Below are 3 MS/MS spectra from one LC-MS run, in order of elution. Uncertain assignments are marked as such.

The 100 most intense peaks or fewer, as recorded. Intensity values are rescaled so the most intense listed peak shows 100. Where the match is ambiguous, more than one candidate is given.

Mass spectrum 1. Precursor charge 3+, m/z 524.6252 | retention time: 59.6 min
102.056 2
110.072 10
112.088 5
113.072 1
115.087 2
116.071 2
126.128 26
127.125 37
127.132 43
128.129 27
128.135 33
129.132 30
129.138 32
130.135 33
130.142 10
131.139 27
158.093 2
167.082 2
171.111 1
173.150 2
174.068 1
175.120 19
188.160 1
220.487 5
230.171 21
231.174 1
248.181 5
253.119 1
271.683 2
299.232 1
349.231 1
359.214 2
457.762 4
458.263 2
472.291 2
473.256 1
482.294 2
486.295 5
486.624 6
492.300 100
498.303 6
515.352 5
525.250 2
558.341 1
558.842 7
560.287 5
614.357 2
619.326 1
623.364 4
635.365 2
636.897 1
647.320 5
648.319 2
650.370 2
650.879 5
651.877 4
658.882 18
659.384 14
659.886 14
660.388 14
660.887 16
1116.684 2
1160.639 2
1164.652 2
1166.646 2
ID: [+229.1629]-EGGSSLS[+79.9663]IK[+229.1629]R
Match probability: 75%
Measured neutral mass: 1570.854 Da
Peak assignments:
175.120 → y1
359.214 → b1
473.256 → b3
560.287 → b4
647.320 → b5
158.093 → y1-NH3
515.352 → y2-NH3
558.341 → y9-H3PO4^2+
619.326 → a5
102.056 → E immonium
112.088 → R-NH3 immonium
230.171 → intact tag
126.128 → reporter
127.125 → reporter
127.132 → reporter
128.129 → reporter
128.135 → reporter
129.132 → reporter
129.138 → reporter
130.135 → reporter
130.142 → reporter
131.139 → reporter
231.174 → intact tag iso1
648.319 → b5 iso1

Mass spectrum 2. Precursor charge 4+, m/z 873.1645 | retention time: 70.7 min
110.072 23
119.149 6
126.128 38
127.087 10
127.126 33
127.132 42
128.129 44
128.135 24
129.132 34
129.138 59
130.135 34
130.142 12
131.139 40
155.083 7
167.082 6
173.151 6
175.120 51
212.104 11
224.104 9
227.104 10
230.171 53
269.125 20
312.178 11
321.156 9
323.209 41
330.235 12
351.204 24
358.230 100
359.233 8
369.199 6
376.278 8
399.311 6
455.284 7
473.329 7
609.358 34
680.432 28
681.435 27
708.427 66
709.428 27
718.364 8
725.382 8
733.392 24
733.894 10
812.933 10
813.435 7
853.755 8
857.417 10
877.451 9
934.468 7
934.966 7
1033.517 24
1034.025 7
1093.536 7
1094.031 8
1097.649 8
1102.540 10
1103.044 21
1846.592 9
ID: [+229.1629]-QPPGVPNGPSS[+79.9663]PTNESAPELPQRHNS[+79.9663]LHR
Match probability: 40%
Alternative assignments: [+229.1629]-QPPGVPNGPS[+79.9663]SPTNESAPELPQRHNS[+79.9663]LHR 15%; [+229.1629]-QPPGVPNGPSSPTNES[+79.9663]APELPQRHNS[+79.9663]LHR 15%; [+229.1629]-QPPGVPNGPSSPT[+79.9663]NESAPELPQRHNS[+79.9663]LHR 10%
The site of the modification is ambiguous.
Measured neutral mass: 3488.629 Da
Peak assignments for the leading candidate:
175.120 → y1
312.178 → y2
358.230 → b1
455.284 → b2
609.358 → b4
708.427 → b5
733.392 → y12-H3PO4^2+
330.235 → a1
680.432 → a5
127.087 → int(PG-CO)
155.083 → int(PG)
212.104 → int(PN)
227.104 → int(PE)
269.125 → int(PNG)
351.204 → int(PPGV)
110.072 → H immonium
230.171 → intact tag
126.128 → reporter
127.126 → reporter
127.132 → reporter
128.129 → reporter
128.135 → reporter
129.132 → reporter
129.138 → reporter
130.135 → reporter
130.142 → reporter
131.139 → reporter
359.233 → b1 iso1
709.428 → b5 iso1
733.894 → y12-H3PO4^2+ iso1

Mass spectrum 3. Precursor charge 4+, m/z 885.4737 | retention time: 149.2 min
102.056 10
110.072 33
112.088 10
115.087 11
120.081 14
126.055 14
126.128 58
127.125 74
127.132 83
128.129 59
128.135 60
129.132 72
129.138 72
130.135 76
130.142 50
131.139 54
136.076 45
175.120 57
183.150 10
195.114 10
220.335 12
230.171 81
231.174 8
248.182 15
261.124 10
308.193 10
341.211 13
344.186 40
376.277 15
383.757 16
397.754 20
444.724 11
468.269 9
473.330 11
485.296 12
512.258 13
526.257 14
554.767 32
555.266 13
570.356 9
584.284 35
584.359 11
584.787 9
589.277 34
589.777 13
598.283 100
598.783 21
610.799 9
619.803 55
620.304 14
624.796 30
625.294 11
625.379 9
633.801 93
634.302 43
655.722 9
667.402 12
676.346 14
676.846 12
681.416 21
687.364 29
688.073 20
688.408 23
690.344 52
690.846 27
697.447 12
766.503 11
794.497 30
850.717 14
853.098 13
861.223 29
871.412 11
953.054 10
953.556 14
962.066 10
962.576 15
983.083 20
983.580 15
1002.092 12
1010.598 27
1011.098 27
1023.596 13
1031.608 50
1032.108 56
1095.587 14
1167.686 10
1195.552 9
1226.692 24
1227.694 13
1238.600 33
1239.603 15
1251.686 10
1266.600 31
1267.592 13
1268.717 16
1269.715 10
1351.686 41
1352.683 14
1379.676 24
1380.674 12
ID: no reliable match
Measured neutral mass: 3537.866 Da

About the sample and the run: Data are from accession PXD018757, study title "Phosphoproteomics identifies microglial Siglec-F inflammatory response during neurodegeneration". Organism of origin: Mus musculus. Experimental condition: method: TMT labelled, phosphopeptide enrichment, LC-MS/MS. The protease here was trypsin. Ions fragmented via HCD.